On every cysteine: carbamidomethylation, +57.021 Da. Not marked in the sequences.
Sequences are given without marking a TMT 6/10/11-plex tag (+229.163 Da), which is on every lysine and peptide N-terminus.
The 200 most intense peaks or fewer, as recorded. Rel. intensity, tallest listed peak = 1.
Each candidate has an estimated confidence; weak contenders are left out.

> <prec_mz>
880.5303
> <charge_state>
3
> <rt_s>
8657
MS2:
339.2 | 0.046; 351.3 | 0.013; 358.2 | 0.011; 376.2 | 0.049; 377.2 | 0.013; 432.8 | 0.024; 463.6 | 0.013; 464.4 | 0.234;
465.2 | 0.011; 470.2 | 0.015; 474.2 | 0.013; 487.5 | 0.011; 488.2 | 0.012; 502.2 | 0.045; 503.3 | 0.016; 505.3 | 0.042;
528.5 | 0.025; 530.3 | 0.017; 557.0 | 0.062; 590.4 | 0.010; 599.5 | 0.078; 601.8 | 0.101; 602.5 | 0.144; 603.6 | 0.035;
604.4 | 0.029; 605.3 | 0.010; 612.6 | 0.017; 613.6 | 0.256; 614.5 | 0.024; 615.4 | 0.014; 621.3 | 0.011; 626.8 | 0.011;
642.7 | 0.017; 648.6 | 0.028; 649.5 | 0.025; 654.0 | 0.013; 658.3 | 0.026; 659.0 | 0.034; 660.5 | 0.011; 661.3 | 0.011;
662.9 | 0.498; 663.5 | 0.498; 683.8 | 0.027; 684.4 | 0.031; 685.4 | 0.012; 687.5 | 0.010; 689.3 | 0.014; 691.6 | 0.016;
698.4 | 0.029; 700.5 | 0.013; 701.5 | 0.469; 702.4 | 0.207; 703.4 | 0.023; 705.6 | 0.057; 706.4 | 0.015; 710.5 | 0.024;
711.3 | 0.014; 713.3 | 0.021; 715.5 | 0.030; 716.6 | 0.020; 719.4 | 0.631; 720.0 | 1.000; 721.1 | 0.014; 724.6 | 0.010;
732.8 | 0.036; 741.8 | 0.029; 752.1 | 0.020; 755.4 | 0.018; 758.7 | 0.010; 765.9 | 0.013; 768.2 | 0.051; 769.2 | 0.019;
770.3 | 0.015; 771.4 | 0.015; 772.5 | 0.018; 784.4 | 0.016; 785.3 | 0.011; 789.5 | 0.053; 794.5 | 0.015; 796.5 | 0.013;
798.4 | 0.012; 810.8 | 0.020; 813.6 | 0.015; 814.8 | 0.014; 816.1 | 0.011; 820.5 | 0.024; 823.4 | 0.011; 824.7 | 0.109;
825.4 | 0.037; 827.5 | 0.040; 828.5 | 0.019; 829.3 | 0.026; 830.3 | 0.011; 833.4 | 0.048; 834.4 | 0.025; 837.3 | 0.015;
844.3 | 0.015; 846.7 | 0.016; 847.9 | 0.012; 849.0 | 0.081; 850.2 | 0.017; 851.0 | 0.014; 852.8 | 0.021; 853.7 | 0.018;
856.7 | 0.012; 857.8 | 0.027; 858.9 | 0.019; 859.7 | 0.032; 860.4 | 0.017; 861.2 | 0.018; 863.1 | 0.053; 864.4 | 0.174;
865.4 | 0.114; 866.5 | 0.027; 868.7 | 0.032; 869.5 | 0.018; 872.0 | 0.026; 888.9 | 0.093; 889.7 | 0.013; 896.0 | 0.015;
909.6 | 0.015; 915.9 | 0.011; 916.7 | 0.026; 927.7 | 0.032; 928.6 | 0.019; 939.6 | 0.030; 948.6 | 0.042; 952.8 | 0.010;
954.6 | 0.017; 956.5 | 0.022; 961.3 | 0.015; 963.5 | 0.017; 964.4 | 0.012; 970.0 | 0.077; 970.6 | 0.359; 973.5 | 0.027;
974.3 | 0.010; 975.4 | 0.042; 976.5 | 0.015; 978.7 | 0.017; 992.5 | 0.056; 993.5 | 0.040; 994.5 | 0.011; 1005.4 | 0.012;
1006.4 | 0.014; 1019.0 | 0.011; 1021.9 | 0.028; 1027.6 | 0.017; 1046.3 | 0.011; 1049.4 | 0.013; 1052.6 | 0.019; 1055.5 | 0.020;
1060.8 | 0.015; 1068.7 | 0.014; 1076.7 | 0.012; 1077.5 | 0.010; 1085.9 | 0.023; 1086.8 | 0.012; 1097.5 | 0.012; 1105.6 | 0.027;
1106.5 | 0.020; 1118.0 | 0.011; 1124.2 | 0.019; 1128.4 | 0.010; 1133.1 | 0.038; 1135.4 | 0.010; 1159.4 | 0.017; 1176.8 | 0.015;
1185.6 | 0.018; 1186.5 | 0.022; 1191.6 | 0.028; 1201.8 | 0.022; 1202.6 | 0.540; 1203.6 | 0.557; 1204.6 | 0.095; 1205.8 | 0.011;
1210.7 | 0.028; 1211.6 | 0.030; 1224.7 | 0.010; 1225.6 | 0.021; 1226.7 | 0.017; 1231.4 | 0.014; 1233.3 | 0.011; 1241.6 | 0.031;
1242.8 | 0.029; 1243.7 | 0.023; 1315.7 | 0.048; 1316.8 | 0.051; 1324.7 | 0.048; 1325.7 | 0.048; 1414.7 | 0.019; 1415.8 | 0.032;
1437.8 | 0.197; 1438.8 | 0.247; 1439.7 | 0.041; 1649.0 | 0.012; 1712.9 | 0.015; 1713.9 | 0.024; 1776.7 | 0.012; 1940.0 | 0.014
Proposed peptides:
1. QKPDQGIVIPLQYPVEK	99%
Modified residues: only the fixed ones | Theoretical neutral mass: 2638.5667 Da | Precursor mass error: +0.9 ppm | Intensity explained: 40% | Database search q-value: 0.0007 | Species: Homo sapiens | Neutral mass: 2638.569 Da
Explained peaks:
| m/z | ion |
|---|---|
| 376.2 | y1 |
| 505.3 | y2 |
| 701.5 | y4 |
| 864.4 | y5 |
| 992.5 | y6 |
| 1105.6 | y7 |
| 1202.6 | y8 |
| 601.8 | y8 2+ |
| 1315.7 | y9 |
| 658.3 | y9 2+ |
| 715.5 | b2 |
| 927.7 | b4 |
| 464.4 | b4 2+ |
| 1225.6 | b7 |
| 613.6 | b7 2+ |
| 1324.7 | b8 |
| 662.9 | b8 2+ |
| 1437.8 | b9 |
| 719.4 | b9 2+ |
| 824.7 | b11 2+ |
| 888.9 | b12 2+ |
| 684.4 | y4-NH3 |
| 698.4 | b2-NH3 |
| 377.2 | y1 isotope |
| 685.4 | y4-NH3 isotope |
| 702.4 | y4 isotope |
| 865.4 | y5 isotope |
| 928.6 | b4 isotope |
| 993.5 | y6 isotope |
| 1106.5 | y7 isotope |
| 1226.7 | b7 isotope |
| 1325.7 | b8 isotope |

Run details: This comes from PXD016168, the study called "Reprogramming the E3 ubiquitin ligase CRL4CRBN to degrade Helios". This one is from Homo sapiens. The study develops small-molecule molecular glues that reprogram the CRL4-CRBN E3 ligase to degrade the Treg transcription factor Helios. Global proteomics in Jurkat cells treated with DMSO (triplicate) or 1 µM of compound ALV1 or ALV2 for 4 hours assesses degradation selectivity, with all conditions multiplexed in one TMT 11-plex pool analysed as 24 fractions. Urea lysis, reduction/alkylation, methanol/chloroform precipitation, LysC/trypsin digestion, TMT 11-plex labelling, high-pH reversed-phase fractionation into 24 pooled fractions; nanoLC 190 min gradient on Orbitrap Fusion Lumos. Sample details: run type: fraction series; strain: Jurkat; material: cells; health: T-cell acute lymphoblastic leukemia cell line; time: 4 hours; tmt channels: vehicle (DMSO) x3, ALV1 1 µM, ALV2 1 µM; fraction: 6. Protein digestion was performed with trypsin. Mass spectrometer: Orbitrap Fusion Lumos. Fragmentation method: CID. The fragment scans are low resolution (about ±0.5 m/z).